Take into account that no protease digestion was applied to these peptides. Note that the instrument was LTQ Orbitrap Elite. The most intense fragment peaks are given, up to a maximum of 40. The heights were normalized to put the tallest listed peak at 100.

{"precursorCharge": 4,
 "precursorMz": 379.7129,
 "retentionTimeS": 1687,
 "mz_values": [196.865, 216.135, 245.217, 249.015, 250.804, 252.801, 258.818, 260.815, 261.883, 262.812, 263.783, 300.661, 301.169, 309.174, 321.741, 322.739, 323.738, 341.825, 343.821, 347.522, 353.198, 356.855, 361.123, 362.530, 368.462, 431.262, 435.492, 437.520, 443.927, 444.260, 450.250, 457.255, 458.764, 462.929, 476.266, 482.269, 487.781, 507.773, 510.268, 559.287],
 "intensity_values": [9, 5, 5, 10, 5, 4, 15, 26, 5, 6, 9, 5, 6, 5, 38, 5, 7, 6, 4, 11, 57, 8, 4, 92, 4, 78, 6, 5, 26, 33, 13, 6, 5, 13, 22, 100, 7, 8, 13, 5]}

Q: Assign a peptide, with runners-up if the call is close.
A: {"ADKTNVKAAWGKVGA": 0.98}

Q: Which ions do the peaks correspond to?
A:
m/z 431.262: y5
m/z 216.135: y5 2+
m/z 309.174: y6 2+
m/z 444.260: y9 2+
m/z 443.927: y13 3+
m/z 482.269: y14 3+
m/z 450.250: b9 2+
m/z 362.530: b10 3+
m/z 457.255: b13 3+
m/z 476.266: b14 3+
m/z 300.661: y6-NH3 2+

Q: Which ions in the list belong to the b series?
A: b9, b10, b13 and b14.